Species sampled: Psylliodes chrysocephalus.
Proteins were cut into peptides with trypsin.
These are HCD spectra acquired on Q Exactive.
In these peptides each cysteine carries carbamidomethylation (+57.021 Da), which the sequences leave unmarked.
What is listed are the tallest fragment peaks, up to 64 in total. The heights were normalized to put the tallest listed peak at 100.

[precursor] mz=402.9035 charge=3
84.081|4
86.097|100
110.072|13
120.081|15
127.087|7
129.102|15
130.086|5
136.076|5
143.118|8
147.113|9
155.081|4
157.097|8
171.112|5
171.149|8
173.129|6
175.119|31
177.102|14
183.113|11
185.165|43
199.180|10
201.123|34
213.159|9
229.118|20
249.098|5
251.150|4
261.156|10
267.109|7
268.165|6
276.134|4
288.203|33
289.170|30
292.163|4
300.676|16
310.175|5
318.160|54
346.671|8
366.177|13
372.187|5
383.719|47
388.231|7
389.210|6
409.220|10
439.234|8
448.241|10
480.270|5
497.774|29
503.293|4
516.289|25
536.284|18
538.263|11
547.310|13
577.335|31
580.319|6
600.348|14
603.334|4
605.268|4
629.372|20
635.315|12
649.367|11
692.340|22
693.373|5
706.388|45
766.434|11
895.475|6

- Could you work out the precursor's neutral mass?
  It is 1205.689 Da, since (m/z − 1.00728) × 3 gives that value.

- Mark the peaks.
  y(1) +R 175.12
y(3) +VN 388.23
y(4) +Q 516.29
y(5) +I 629.37
y(6) +H 766.43
y(6)++ 383.72
y(7) +E 895.48
y(7)++ 448.24
y(8)++ +V 497.77
y(9)++ +V 547.31
b(2) +LV 213.16
y(7)-H2O++ 439.23
a(2) 185.17
VEH internal 366.18
immonium L/I 86.10
immonium H 110.07

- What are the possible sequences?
  * LVVEHIQVNR (very strong)
Probable co-eluting peptide: LGPESFR (2+), giving b(2) 171.11, b(3) 268.17, y(3) 409.22, y(4) 538.26, y(5) 635.32, y(6) 692.34